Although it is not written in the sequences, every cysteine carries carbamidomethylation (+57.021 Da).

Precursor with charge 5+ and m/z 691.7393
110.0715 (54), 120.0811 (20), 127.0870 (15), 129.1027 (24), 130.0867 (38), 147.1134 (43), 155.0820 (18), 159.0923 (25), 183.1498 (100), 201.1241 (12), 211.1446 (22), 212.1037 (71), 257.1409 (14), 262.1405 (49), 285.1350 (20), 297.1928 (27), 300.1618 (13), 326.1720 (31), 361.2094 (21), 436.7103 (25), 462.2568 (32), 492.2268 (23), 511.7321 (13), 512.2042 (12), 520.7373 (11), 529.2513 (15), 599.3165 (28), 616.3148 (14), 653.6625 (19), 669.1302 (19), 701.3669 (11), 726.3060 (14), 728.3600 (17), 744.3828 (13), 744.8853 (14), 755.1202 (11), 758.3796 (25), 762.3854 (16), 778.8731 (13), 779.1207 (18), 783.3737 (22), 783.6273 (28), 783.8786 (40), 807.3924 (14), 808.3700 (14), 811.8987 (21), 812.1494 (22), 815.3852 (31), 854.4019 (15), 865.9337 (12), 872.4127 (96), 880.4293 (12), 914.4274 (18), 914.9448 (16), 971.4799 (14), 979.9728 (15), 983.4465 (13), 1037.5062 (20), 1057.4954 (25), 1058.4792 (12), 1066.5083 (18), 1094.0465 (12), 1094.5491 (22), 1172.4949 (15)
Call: GGPLDGTYRLIQFHFHWGSLDGQGSEHTVDK
How sure: good, 90%
Other candidates: nothing close
PTMs: none
Molecular formula: C155H224N44O47
Monoisotopic mass: 3453.6491 Da
Precursor mass error: +3.2 ppm
Protein match: Carbonic anhydrase 2 (CA2, P00918)
Location: 81-111
Organism: Homo sapiens
Precursor neutral mass: 3453.660 Da
Peak annotations: {"110.0715": "imm H", "120.0811": "imm F", "127.0870": "internal GP-CO", "129.1027": "y1-H2O", "130.0867": "y1-NH3", "147.1134": "y1", "155.0820": "internal GP", "159.0923": "imm W", "183.1498": "internal PL-CO", "201.1241": "internal SL", "211.1446": "internal PL", "212.1037": "b3", "257.1409": "internal FH-CO", "262.1405": "y2", "285.1350": "internal FH", "300.1618": "y5++", "326.1720": "internal PLD", "361.2094": "y3", "436.7103": "y8++", "462.2568": "y4", "492.2268": "y9-NH3++", "520.7373": "y10-NH3++", "529.2513": "y10++", "599.3165": "y5", "701.3669": "b13-NH3++", "728.3600": "y6", "808.3700": "y15++", "815.3852": "y7", "854.4019": "y8-H2O", "872.4127": "y8", "983.4465": "y9-NH3", "1057.4954": "y10"}

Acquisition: The biological material was derived from Homo sapiens. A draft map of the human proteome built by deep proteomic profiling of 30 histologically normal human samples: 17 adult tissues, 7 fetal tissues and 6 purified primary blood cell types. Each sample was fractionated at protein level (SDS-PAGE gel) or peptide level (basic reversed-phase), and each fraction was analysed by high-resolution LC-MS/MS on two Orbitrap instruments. Sample conditions: clinical group: histologically normal; time: adult; material: retina; extract: SDS-PAGE gel protein fractionation; method: gel fractionation, LTQ Orbitrap Elite; fraction: 18. Proteolytic enzyme: trypsin. Fragmentation was carried out by HCD.